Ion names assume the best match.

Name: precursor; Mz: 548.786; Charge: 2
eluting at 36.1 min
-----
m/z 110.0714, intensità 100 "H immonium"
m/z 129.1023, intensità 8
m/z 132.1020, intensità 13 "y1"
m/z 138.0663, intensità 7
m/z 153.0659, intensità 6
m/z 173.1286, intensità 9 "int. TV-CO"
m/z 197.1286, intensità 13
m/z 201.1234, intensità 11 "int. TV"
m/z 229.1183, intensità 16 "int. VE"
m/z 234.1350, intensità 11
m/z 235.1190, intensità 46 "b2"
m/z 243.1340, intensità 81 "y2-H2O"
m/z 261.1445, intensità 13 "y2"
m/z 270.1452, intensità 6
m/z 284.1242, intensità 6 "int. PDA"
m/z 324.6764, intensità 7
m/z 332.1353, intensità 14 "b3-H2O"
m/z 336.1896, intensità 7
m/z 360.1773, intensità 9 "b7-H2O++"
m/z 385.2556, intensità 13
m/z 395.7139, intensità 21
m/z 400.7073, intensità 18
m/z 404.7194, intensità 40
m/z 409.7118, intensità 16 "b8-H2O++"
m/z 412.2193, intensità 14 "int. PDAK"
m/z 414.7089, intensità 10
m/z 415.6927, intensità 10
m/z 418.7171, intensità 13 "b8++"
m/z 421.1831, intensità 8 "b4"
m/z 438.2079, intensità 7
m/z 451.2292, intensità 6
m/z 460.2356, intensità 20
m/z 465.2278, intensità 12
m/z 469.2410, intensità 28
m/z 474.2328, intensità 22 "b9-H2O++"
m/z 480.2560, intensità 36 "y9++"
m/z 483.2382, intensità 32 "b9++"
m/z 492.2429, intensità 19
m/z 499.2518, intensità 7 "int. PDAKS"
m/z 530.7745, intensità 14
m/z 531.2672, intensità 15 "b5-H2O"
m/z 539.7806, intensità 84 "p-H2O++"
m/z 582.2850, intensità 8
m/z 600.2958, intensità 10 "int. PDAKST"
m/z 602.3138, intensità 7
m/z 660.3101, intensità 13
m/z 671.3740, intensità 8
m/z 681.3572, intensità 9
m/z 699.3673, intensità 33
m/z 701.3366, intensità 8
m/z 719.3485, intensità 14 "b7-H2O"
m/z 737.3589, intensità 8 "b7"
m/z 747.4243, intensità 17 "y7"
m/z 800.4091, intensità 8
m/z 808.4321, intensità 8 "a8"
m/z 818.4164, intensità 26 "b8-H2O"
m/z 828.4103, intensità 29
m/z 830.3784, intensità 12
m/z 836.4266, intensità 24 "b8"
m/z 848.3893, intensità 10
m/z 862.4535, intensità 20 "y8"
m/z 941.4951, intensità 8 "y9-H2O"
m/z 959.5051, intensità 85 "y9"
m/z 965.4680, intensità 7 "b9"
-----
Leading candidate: HPDAKSTVEL (near certain)
Modified residues: none
Elemental formula: C47H77N13O17
Cleavages seen: 7 of 9
Protein: Serum paraoxonase/arylesterase 1 (PON1, P27169)
Position in protein: 134-143

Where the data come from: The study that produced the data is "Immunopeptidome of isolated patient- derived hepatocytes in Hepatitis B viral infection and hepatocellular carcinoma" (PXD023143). Sample source (organism): Homo sapiens. Experimental condition: extract: HLA-I bound peptides (immunoprecipitation). The experiment did not involve protease digestion of the sample. Instrument: Orbitrap Fusion Lumos; fragmentation: HCD.